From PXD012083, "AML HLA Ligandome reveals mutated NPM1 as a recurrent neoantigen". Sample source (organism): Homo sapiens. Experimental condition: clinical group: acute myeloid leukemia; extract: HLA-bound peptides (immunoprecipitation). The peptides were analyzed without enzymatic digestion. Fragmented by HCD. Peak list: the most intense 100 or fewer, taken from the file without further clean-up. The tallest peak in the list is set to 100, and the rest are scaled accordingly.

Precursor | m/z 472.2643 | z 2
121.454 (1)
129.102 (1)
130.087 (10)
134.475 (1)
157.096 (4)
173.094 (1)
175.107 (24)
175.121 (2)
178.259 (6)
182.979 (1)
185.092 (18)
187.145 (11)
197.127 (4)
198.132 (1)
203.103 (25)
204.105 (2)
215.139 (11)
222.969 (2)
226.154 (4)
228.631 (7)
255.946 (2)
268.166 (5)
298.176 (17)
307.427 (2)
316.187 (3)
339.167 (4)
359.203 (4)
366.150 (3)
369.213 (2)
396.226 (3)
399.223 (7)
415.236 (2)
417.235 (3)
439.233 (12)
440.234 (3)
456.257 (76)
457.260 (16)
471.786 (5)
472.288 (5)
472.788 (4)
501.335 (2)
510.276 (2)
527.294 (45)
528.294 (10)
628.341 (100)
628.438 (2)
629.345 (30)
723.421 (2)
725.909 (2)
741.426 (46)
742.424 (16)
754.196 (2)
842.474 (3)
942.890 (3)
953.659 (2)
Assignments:
175.12	y1
359.20	y3
456.26	y4
228.63	y4++
527.29	y5
628.34	y6
741.43	y7
842.47	y8
203.10	b2
316.19	b3
417.24	b4
439.23	y4-NH3
723.42	y7-H2O
185.09	b2-H2O
298.18	b3-H2O
399.22	b4-H2O
175.11	a2
173.09	internal TA
187.15	internal TI-CO
197.13	internal TI-H2O
215.14	internal TI
198.13	internal TI-H2O isotope
204.11	b2 isotope
440.23	y4-NH3 isotope
457.26	y4 isotope
528.29	y5 isotope
629.35	y6 isotope
742.42	y7 isotope
Likeliest peptide: TTITAPPSR
Conf.: near certain, 99%
Close rivals: none close
Calculated mass: 942.5134 Da; Mass error: +0.6 ppm; Intensity explained: 86%; Cleavages seen: 7 of 8; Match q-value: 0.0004; Protein's organism: Homo sapiens; Stretches of unproven order: P7-S8